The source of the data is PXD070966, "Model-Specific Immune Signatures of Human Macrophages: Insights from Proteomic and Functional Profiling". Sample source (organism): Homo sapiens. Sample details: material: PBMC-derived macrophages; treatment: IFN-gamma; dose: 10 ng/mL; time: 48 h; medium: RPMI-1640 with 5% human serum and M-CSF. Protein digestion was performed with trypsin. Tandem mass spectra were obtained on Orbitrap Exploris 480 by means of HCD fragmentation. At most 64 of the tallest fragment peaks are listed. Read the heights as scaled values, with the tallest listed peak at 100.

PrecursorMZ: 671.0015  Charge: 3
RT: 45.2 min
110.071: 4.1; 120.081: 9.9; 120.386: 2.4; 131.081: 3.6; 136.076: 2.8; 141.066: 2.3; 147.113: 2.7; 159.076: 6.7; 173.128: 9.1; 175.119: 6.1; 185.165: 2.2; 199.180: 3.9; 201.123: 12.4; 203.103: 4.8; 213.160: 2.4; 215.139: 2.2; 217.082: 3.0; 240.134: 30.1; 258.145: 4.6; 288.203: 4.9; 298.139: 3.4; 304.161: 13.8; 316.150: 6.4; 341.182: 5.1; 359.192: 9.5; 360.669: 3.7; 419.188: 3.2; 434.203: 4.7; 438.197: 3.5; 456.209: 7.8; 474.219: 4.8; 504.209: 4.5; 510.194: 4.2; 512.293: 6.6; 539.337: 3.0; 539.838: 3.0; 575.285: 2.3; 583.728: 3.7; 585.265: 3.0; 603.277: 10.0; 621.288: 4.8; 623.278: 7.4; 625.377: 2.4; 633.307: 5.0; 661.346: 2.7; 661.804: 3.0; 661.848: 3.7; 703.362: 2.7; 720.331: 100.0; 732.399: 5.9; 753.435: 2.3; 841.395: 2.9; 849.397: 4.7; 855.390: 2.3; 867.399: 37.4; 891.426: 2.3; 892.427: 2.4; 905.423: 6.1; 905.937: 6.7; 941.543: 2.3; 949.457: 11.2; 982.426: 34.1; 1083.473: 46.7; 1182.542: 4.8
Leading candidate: ISIEM[+31.9898]HGTLEDQLSHLR 40%
Precursor neutral mass: 2009.983 Da
Labelled peaks:
110.071	imm. H
173.128	a(2)
175.119	y(1)
201.123	b(2)
288.203	y(2)
512.293	y(4)
625.377	y(5)
633.307	y(16)³⁺
703.362	y(12)²⁺
753.435	y(6)
849.397	y(14)²⁺
905.937	y(15)²⁺
949.457	y(16)²⁺